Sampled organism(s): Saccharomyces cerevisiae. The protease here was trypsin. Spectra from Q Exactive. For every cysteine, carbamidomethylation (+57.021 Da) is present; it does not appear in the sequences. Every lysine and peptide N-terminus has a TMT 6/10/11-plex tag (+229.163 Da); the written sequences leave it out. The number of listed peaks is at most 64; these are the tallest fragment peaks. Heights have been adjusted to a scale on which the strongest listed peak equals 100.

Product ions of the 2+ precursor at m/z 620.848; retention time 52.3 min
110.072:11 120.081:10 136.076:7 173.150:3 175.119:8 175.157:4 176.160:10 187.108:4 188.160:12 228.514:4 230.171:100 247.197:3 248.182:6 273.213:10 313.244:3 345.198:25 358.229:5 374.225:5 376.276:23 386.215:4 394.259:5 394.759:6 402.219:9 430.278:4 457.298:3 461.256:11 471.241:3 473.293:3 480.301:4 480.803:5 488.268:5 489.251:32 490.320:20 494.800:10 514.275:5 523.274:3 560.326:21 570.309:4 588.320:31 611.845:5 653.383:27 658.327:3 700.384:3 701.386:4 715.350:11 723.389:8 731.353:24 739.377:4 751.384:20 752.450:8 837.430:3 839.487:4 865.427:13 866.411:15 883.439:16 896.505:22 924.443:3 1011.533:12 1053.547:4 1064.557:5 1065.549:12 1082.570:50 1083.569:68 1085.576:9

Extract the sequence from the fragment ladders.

For precursor m/z 620.848 and charge 2+: neutral mass 1239.681 Da.

The y series is read from the C-terminus and starts from water plus a proton (19.018):
y1 376.276: +357.258 = K(+229.16)
y2 490.320: +114.044 = N
y3 653.383: +163.063 = Y
y4 752.450: +99.067 = V
y5 839.487: +87.037 = S
y6 896.505: +57.018 = G
The gap from the last y ion to the whole peptide (MH+) is 344.18, which corresponds to D with the terminal +229.16

b-ion series, N-terminus onward, starting at 1.007 (a proton):
b1 345.198: +344.191 = D with the terminal +229.16
b2 402.219: +57.021 = G
b3 489.251: +87.032 = S
b4 588.320: +99.069 = V
b5 751.384: +163.064 = Y
b6 865.427: +114.043 = N
From the final b ion to the whole peptide (MH+ minus water): 357.25 = K(+229.16)

Assigned peptide DGSVYNK, theoretical mass 1239.686 Da.

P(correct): 99%
Peak labels: {"376.276": "y1", "490.320": "y2", "653.383": "y3", "752.450": "y4", "839.487": "y5", "896.505": "y6", "345.198": "b1", "402.219": "b2", "489.251": "b3", "588.320": "b4", "751.384": "b5", "865.427": "b6", "473.293": "y2-17", "471.241": "b3-18", "570.309": "b4-18", "374.225": "a2", "461.256": "a3", "560.326": "a4", "723.389": "a5", "837.430": "a6", "611.845": "precursor-18^2", "136.076": "immonium Y", "230.171": "intact tag"}